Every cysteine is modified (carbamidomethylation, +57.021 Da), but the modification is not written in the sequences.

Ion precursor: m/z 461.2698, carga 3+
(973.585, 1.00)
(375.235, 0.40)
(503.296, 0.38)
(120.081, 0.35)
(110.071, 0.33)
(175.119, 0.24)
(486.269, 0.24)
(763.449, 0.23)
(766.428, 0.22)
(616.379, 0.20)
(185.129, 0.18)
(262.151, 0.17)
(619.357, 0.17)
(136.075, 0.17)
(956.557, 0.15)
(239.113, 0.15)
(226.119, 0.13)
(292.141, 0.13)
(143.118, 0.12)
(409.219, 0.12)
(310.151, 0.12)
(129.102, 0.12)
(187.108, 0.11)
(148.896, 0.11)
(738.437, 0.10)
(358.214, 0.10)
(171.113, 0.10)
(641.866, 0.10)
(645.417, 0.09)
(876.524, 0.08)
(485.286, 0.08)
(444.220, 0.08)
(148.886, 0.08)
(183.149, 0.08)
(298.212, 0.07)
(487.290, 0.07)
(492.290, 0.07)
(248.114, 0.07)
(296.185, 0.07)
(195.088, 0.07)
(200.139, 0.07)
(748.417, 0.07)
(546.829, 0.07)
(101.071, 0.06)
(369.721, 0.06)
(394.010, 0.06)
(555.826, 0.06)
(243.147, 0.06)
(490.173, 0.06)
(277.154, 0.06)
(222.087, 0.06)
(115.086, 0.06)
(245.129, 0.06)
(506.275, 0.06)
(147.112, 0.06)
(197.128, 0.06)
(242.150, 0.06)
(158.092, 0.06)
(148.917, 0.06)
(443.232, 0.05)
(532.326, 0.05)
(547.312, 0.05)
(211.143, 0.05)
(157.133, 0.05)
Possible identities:
* VATHPLFLQLSR - 99%
Theoretical neutral mass: 1380.7878 Da | Mass error: -0.1 ppm | Share of listed intensity explained: 71% | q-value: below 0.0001 | Source protein: RAP domain-containing protein (TGME49_273885, S8GJN0) | Location: 445-456 | Protein's organism: Toxoplasma gondii | Order not shown by the fragments: none
Assignments:
101.071  Q immonium
110.071  H immonium
120.081  F immonium
143.118  a2
158.092  y1-NH3
171.113  b2
175.119  y1
183.149  PL-CO internal
211.143  PL internal
239.113  TH internal
242.150  LQ internal
243.147  y4-H2O++
262.151  y2
292.141  ATH-H2O internal
310.151  ATH internal
358.214  y3-NH3
375.235  y3
409.219  b4
485.286  y4-H2O
486.269  y4-NH3
487.290  y8++
503.296  y4
506.275  b5
547.312  y9-NH3++
555.826  y9++
616.379  y5
619.357  b6
641.866  y11++
748.417  b7-H2O
763.449  y6
766.428  b7
876.524  y7
956.557  y8-NH3
973.585  y8

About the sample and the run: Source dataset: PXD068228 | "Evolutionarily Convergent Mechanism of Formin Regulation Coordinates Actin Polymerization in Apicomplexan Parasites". The analysed material came from Toxoplasma gondii ME49. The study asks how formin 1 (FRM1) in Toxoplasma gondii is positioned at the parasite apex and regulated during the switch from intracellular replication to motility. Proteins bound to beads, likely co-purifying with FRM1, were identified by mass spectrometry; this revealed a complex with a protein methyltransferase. Protease: trypsin. Instrument = Orbitrap Eclipse.